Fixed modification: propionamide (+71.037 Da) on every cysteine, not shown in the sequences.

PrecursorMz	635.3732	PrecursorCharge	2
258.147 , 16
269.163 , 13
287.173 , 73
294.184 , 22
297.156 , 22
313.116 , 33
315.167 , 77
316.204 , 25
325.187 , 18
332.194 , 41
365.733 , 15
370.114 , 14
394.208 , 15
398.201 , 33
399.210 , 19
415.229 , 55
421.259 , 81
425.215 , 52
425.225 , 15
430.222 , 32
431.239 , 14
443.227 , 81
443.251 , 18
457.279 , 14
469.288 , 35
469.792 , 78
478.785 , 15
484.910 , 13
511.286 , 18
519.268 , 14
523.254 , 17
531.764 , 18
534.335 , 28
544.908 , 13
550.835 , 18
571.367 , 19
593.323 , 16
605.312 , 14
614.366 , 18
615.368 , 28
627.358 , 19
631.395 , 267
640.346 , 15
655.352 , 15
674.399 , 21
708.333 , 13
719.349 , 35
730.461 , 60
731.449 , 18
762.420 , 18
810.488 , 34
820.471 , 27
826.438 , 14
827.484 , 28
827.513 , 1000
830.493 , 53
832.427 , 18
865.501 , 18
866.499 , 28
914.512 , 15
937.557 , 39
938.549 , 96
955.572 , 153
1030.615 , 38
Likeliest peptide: SGGLQPVPIVFR
Match confidence: very strong
Modifications: none
Calculated mass: 1268.7241 Da
Neutral mass: 1268.732 Da
Peptide ends: one end was not made by the enzyme
Order not shown by the fragments: S1-L4, V10-R12
Labelled peaks:
| m/z | ion |
|---|---|
| 421.26 | y3 |
| 534.34 | y4 |
| 631.40 | y5 |
| 730.46 | y6 |
| 365.73 | y6^2 |
| 827.51 | y7 |
| 955.57 | y8 |
| 315.17 | b4 |
| 443.23 | b5 |
| 614.37 | y5-17 |
| 810.49 | y7-17 |
| 938.55 | y8-17 |
| 297.16 | b4-18 |
| 425.22 | b5-18 |
| 523.25 | b6-17 |
| 287.17 | a4 |
| 415.23 | a5 |
| 325.19 | internal QPV |
| 457.28 | internal PIVF |

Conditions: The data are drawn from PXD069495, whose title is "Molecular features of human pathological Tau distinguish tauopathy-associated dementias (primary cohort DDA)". Sample: Homo sapiens. Recorded for this sample: material: cerebral cortex; clinical group: Alzheimer disease; extract: sarkosyl-insoluble fraction. Cleavage enzyme: trypsin. Instrument | timsTOF Pro.